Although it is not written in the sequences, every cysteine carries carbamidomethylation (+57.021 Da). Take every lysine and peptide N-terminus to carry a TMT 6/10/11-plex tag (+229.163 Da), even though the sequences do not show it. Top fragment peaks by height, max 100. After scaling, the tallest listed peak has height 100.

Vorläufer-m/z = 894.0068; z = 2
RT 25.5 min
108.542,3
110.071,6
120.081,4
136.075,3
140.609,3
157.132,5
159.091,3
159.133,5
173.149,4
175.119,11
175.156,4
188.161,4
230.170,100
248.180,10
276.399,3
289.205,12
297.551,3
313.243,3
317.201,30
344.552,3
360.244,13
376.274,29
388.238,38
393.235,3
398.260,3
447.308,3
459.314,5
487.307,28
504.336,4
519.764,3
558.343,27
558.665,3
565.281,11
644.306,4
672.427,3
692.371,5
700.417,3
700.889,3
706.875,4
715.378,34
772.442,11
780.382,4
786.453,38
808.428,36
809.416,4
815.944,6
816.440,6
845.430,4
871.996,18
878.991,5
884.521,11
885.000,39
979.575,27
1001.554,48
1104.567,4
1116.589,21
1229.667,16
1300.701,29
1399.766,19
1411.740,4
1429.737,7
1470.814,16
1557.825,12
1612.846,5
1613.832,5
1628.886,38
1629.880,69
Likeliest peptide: SAVAIDTFINQK + a sodium ion in place of a proton (+21.982 Da) (site open)
Est. probability: 90%
Protein match: ATP synthase subunit alpha (atpA, A0A222ESU1)
Protein positions: 176-187
Taxon: Qipengyuania flava
Measured neutral mass: 1785.999 Da
Peak labels: immonium F = 120.081, intact tag = 230.170, a1 = 289.205, b1 = 317.201, a2 = 360.244, y1 = 376.274, b2 = 388.238, a3 = 459.314, b3 = 487.307, y2 = 504.336, b4 = 558.343, b6 = 808.428, precursor-H2O 2+ = 885.000, y6 = 979.575, y7 = 1116.589, y8 = 1229.667, y9 = 1300.701, y10 = 1399.766, b11 = 1411.740, y11 = 1470.814

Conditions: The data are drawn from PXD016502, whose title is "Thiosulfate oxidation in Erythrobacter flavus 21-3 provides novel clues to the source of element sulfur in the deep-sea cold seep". This one is from Qipengyuania flava. Conditions of this sample: strain: 21-3; genome: CP032228; material: cells; genotype: wild type; medium: 2216E marine broth in artificial seawater. The digesting enzyme was trypsin. Setup: Q Exactive Plus, HCD.